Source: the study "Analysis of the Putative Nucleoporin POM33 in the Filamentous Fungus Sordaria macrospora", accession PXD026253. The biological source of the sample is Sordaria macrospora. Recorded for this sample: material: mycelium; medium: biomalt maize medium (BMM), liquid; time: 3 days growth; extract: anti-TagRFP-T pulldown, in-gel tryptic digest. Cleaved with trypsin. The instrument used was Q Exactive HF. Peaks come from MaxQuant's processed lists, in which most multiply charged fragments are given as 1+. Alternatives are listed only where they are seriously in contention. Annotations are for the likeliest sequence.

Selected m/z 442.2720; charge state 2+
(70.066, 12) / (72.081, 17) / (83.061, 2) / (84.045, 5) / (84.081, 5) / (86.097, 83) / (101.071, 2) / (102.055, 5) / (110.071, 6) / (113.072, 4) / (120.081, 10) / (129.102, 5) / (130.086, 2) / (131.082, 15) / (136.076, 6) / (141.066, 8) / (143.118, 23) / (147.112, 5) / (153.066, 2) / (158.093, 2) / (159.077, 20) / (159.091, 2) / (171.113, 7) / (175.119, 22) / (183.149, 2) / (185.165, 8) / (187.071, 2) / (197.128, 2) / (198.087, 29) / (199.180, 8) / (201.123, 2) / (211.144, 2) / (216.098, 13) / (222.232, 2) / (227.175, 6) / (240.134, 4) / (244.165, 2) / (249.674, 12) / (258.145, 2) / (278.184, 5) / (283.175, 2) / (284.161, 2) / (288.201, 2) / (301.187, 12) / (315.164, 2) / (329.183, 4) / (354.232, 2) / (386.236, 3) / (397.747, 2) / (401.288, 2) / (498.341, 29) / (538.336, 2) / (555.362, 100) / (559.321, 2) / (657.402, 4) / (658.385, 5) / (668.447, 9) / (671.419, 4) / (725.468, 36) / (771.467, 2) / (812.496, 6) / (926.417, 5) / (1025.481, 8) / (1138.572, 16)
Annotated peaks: 70.07: P immonium, 86.10: L/I immonium, 131.08: a2, 141.07: b2-H2O, 143.12: internal-GL-CO, 158.09: y1-NH3, 159.08: b2, 171.11: internal-GL, 175.12: y1, 183.15: internal-PL-CO, 198.09: b3-H2O, 199.18: internal-LL-CO, 211.14: internal-PL, 216.10: b3, 227.18: internal-LL, 240.13: internal-SGL-H2O, 249.67: y4(2+), 258.15: internal-SGL, 278.18: y5(2+), 288.20: y2, 301.19: a4, 329.18: b4, 397.75: y8-H2O(2+), 401.29: y3, 498.34: y4, 538.34: y5-NH3, 555.36: y5, 668.45: y6, 725.47: y7, 812.50: y8
Best match: ASGLGPLLR (confidence 99%)
PTMs: none
Calculated monoisotopic mass: 882.5287 Da
Backbone bonds with an ion: 8 of 8
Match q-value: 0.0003
From protein: Vacuolar protein 8 (SMACR_07040, A0A8S8ZXH0)
Precursor neutral mass: 882.529 Da